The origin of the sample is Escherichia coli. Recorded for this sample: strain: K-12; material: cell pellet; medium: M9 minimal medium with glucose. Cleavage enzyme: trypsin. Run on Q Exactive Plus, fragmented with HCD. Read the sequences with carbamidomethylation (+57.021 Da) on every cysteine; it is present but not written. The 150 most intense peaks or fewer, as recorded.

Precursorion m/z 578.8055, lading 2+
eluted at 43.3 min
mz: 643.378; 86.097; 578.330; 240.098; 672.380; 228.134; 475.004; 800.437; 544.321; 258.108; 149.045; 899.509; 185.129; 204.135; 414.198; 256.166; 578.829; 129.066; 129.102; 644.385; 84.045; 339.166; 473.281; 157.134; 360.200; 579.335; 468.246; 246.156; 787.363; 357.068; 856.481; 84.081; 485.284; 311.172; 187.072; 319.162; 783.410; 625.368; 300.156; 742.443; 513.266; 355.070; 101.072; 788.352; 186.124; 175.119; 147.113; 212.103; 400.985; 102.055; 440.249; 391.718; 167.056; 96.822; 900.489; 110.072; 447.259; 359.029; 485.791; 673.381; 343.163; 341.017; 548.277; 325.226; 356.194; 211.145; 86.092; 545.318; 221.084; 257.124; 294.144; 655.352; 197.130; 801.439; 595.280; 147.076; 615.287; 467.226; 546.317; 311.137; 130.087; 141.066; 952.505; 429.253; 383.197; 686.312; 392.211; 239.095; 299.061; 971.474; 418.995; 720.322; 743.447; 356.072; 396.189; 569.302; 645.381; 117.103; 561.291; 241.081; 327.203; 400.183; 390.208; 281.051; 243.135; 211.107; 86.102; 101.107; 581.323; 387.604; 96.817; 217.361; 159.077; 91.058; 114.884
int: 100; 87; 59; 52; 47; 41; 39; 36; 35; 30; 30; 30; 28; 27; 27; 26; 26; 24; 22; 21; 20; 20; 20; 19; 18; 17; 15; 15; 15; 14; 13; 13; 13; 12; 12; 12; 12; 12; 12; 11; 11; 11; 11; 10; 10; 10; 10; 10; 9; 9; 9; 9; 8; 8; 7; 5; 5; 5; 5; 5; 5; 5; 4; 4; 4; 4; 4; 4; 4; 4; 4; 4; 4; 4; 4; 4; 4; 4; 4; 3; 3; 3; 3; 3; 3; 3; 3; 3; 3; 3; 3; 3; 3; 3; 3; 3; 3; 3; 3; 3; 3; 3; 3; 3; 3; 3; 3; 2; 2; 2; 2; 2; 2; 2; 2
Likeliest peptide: EQVQQALNAR [near certain, 99%]
Modifications: none | Calculated mass: 1155.5996 Da | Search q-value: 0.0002 | Source protein: Phenylalanine--tRNA ligase alpha subunit (pheS, P67037) | Species: Escherichia coli | Order not fixed by the main ion series: E1-Q2
Assignments: {"84.045": "immonium E-H2O", "86.097": "immonium L/I", "101.072": "immonium Q", "102.055": "a1", "175.119": "y1", "240.098": "b2-H2O", "241.081": "b2-NH3", "246.156": "y2", "258.108": "b2", "339.166": "b3-H2O", "356.194": "int. QVQ", "360.200": "y3", "392.211": "y7-NH3^2", "467.226": "b4-H2O", "473.281": "y4", "544.321": "y5", "595.280": "b5-H2O", "655.352": "y6-NH3", "672.380": "y6", "673.381": "y6 13C", "783.410": "y7-NH3", "800.437": "y7", "801.439": "y7 13C", "899.509": "y8"}
Likely also present: ADLNVPVKDGK (2+, m/z 578.32): y1 147.113, b2 187.072, y2 204.135, b3 300.156, y3 319.162, b4 414.198, y4 447.259, b5 513.266, y6 643.378, y7 742.443, b9 952.505